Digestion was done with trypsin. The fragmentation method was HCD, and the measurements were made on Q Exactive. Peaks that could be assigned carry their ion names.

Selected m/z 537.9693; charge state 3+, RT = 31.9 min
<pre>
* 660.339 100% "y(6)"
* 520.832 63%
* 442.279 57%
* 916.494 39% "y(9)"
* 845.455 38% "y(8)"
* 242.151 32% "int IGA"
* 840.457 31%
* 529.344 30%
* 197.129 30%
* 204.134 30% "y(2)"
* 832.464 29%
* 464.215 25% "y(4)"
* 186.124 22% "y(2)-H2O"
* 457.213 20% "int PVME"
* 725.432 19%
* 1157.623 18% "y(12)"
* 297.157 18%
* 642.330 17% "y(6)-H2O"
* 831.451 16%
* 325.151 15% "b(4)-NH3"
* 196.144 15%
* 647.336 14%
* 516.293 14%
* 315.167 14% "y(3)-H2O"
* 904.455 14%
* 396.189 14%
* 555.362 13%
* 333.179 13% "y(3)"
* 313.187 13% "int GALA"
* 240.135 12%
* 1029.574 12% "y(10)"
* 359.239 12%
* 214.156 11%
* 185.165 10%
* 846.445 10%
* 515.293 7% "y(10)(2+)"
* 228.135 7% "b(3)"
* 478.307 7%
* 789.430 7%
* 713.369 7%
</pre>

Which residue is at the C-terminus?
K, lysine.

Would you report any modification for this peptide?
No modifications to list.

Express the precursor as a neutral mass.
Result 1610.886 Da; calc: (m/z − 1.00728) × 3.

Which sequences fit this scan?
- GLGNIGALAGKPVMEGK (very strong, 99%)

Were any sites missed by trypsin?
None.